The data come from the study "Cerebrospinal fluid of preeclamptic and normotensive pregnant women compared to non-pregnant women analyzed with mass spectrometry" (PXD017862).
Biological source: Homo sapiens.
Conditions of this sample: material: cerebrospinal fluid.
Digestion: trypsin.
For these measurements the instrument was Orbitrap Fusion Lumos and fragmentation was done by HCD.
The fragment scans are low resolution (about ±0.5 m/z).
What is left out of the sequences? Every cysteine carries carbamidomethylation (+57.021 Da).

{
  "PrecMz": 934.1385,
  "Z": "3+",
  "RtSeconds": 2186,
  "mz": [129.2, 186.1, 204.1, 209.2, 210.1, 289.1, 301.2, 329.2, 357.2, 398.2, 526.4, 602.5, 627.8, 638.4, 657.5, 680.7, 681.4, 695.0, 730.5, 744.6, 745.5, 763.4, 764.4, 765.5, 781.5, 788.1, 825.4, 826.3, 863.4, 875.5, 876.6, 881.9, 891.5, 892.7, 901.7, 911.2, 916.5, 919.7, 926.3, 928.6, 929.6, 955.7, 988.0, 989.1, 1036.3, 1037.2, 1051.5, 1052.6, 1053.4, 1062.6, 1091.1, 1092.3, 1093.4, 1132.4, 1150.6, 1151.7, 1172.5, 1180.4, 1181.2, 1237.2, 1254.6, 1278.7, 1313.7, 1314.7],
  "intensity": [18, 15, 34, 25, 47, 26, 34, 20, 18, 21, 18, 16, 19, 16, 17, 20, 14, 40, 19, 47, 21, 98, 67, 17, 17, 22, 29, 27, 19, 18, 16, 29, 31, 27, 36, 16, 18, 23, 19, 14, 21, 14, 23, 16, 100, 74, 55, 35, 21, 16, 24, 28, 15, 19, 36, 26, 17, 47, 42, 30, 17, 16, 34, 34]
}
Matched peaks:
mz,ion
763.4,y7+
891.5,y8+
1150.6,y10+
657.5,y11++
988.0,y17++
1036.3,y18++
1180.4,y20++
329.2,b4+
638.4,b12++
695.0,b13++
744.6,b14++
955.7,b17++
1091.1,y19-H2O++
301.2,a4+ or y3-H2O+
526.4,b10++ or y9++
875.5,b16++ or y15++
1051.5,y9+ or b10+
1313.7,y11+ or b24++
1151.7,y10+ 13C
Possible peptides:
#1 ASGLLCQPHSHSLVYVCKPTFVGSR - confident
Monoisotopic mass: 2799.3949 Da | Mass error: -0.4 ppm | Backbone bonds with an ion: 10 of 24 | Protein match: Dickkopf-related protein 3 (DKK3, Q9UBP4) | Measured neutral mass: 2799.394 Da | Specificity: one end was not made by the enzyme | Residues the ladder does not order: A1-L4, C6-Q7, H9-S12, V16-C17, P19-R25